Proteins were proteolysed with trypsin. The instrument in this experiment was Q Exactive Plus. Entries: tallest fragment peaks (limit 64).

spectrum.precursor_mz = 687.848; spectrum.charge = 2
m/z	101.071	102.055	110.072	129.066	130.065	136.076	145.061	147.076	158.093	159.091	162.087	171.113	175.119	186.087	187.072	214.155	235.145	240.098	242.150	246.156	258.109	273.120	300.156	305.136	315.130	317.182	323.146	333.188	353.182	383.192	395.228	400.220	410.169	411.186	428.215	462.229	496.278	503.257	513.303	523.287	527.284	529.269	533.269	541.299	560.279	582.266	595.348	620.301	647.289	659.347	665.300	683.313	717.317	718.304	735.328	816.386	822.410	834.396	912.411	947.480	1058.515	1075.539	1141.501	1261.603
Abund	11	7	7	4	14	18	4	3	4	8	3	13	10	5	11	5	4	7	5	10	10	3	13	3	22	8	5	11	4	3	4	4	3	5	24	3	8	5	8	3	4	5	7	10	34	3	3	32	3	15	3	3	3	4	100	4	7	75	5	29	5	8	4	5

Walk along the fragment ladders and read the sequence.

The precursor is at m/z 687.848, its charge is 2+, and its neutral mass is 1373.681 Da.

y series, C-terminal end first, starting from the mass of water plus a proton (19.018):
y1 175.119: +156.101 = R
y3 333.188: +158.069 = perhaps A + S, or G + T (order unknown)
y4 462.229: +129.041 = E
y5 533.269: +71.040 = A
y6 620.301: +87.032 = S
y7 735.328: +115.027 = maybe D
y8 834.396: +99.068 = V
y9 947.480: +113.084 = L/I
y10 1075.539: +128.059 = Q
y 1261.603: +186.064 = perhaps W, or A + D, or E + G (order unknown)
Step from the last y ion to MH+: 113.09 = L/I

With a proton (1.007) as the starting point, the b ladder from the N-terminus reads:
b2 171.113: +170.106 = perhaps A + V, or G + L/I (order unknown)
b3 300.156: +129.043 = E
b4 428.215: +128.059 = Q
b5 541.299: +113.084 = L/I

Between the cleavages of b 171.113 and y 1261.603, by the precursor mass: 57.02 = G

Result: LGEQLV{115.027}SAE{158.069}R, incomplete where a mass is shown. I and L are not distinguished.

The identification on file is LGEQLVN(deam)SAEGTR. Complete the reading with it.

115.027 Da is N(deam), whose residues add up to 115.027.
158.069 Da is GT, whose residues add up to 158.069.
Its calculated mass is 1373.679 Da, and the precursor gives 1373.681.

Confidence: 0.99
Ions assigned: 175.119 is y1, 333.188 is y3, 462.229 is y4, 533.269 is y5, 620.301 is y6, 735.328 is y7, 834.396 is y8, 947.480 is y9, 1075.539 is y10, 1261.603 is y12, 171.113 is b2, 300.156 is b3, 428.215 is b4, 541.299 is b5, 158.093 is y1-NH3, 717.317 is y7-H2O, 718.304 is y7-NH3, 816.386 is y8-H2O, 1058.515 is y10-NH3, 529.269 is y10-H2O²⁺, 411.186 is b4-NH3, 523.287 is b5-H2O, 400.220 is a4, 513.303 is a5, 187.072 is int(GE), 214.155 is int(QL-CO), 240.098 is int(EQ-H2O), 242.150 is int(QL), 258.109 is int(EQ), 315.130 is int(GEQ), 101.071 is Q immonium, 102.055 is E immonium